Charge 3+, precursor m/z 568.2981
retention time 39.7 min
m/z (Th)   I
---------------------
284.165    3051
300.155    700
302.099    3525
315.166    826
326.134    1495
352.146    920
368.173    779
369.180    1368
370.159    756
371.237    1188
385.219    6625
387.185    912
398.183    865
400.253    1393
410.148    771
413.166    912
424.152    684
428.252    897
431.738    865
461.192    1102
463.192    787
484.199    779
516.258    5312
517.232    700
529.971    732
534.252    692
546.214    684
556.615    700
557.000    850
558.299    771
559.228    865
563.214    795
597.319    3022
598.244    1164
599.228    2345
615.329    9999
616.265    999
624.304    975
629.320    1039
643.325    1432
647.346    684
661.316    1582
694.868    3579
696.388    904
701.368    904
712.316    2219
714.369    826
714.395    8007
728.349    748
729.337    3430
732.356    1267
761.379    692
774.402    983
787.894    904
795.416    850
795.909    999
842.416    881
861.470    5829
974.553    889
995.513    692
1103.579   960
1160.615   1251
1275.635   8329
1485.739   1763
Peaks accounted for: y5 (615.33) | y11 (1275.64) | y6 (714.40) | y3 (385.22) | y7 (861.47) | y4 (516.26) | y12++ (694.87) | internal-N(+0.98)GE (302.10) | b7 (729.34) | y5-H2O (597.32) | b7-NH3 (712.32) | y13-NH3 (1485.74) | a4 (400.25) | y10 (1160.62) | y11-H2O++ (629.32) | y9 (1103.58) | y6-H2O (696.39) | b4 (428.25) | y8 (974.55) | b8 (842.42) | y14++ (795.42) | b3 (315.17) | internal-GEL (300.16)
Top hit: ISNIN(+0.98)GELFVVMTHK
Reliability: 99%
Elemental formula: C76H123N19O23S | Monoisotopic mass: 1701.8760 Da | Error: -2.1 ppm | Explained intensity: 64% | Bonds covered: 11 of 14 | From protein: Chemoreceptor McpA (mcpA, Q00986) | Residues: 65-79 | Order not shown by the fragments: S2-N3, T13-K15

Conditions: Species of origin: Caulobacter vibrioides NA1000. Experimental condition: strain: NA1000; material: whole cells. Proteolytic enzyme: trypsin. Instrument of acquisition: timsTOF Pro.